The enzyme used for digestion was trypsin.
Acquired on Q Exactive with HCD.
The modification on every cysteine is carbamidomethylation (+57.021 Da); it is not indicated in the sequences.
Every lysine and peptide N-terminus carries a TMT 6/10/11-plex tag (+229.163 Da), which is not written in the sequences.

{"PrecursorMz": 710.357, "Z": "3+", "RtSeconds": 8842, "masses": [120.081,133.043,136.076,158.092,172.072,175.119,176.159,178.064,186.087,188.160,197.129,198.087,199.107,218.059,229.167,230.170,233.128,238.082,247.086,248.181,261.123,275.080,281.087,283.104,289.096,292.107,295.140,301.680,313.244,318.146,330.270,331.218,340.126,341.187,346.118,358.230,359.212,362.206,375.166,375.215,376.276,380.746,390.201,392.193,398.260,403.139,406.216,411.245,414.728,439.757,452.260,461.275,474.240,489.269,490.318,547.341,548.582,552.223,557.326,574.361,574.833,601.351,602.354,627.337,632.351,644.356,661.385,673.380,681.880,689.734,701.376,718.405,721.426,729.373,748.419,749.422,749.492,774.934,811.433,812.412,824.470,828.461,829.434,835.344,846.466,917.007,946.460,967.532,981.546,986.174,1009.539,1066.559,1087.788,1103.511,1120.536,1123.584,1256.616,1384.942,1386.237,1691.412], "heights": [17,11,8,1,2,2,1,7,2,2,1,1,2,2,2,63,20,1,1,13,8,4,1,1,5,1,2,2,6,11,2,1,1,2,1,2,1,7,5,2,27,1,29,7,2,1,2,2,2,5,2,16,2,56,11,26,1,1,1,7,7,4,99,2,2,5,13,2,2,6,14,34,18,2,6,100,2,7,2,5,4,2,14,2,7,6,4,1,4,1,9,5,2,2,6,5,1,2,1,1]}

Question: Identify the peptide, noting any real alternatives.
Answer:
1. CVLFPYGGCQGNGNK (0.90)

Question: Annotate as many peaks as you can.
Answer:
- 120.08: imm(F)
- 133.04: imm(C(cam))
- 136.08: imm(Y)
- 158.09: internal-QG-CO
- 172.07: internal-GN
- 186.09: internal-QG
- 218.06: internal-GC
- 230.17: tag ion
- 233.13: internal-PY-CO
- 261.12: internal-PY
- 275.08: internal-GGC
- 289.10: internal-CQ
- 318.15: internal-PYG
- 346.12: internal-GCQ
- 362.21: a1+
- 375.17: internal-PYGG
- 376.28: y1+
- 390.20: b1+
- 403.14: internal-GGCQ
- 461.28: a2+
- 489.27: b2+
- 490.32: y2+
- 547.34: y3+
- 574.36: a3+
- 602.35: b3+
- 644.36: y4-NH3+
- 661.39: y4+
- 701.38: y5-NH3+
- 718.41: y5+
- 721.43: a4+
- 749.42: b4+
- 828.46: b5-H2O+
- 829.43: y6-NH3+
- 981.55: a6+
- 1009.54: b6+
- 1066.56: b7+
- 1103.51: y9-NH3+
- 1120.54: y9+
- 1123.58: b8+

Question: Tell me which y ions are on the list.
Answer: y1, y2, y3, y4, y5 and y9.

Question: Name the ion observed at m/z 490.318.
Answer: That's y2+ at m/z 490.318, in other words the last 2 residues (NK), charge 1+.

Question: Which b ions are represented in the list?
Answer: b1, b2, b3, b4, b6, b7 and b8.